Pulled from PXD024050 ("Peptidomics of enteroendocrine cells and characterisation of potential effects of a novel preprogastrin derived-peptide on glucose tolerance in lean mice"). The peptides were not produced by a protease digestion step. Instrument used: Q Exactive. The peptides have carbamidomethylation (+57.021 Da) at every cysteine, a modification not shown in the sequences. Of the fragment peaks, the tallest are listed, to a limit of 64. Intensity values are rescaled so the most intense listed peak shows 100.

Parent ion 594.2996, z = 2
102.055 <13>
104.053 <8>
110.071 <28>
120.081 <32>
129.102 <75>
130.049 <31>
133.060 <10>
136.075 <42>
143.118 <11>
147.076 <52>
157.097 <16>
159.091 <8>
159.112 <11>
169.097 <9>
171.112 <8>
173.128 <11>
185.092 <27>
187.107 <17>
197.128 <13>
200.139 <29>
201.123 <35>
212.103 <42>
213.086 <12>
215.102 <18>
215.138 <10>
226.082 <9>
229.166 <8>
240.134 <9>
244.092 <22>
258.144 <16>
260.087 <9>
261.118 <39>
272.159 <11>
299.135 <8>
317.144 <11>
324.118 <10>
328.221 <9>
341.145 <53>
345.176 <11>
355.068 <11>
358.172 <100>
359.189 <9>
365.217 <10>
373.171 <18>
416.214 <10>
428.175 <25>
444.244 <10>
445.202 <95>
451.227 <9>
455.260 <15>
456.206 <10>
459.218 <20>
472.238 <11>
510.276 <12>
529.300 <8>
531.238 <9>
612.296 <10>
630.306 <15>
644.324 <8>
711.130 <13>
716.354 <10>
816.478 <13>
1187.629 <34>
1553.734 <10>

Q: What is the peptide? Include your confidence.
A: VDSGITGISPNQ
Chance of being right: 99%

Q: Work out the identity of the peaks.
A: 358.172 [y3]; 445.202 [y4]; 341.145 [b4-H2O]; 147.076 [y1]; 261.118 [y2]; 130.049 [y1-NH3]; 428.175 [y4-NH3]; 244.092 [y2-NH3]; 373.171 [internal-DSGI]; 215.102 [b2]; 187.107 [a2]; 258.144 [internal-SGI]; 630.306 [b7]; 472.238 [b5]; 272.159 [internal-GIT]; 716.354 [y7]; 444.244 [a5]; 612.296 [b7-H2O]; 359.189 [internal-SGIT]; 240.134 [internal-SGI-H2O]; 260.087 [internal-DSG]; 299.135 [internal-SPN]

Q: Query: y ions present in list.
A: y1, y2, y3, y4 and y7.

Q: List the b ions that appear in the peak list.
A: b2, b5 and b7.

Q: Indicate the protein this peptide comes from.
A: Protein LEG1 homolog (Leg1, Q8C6C9), residues 144 to 155; the same sequence is also encoded elsewhere (other genes: 1).

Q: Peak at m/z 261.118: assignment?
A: What appears at m/z 261.118 is y2, namely the last 2 residues (NQ), charge 1+.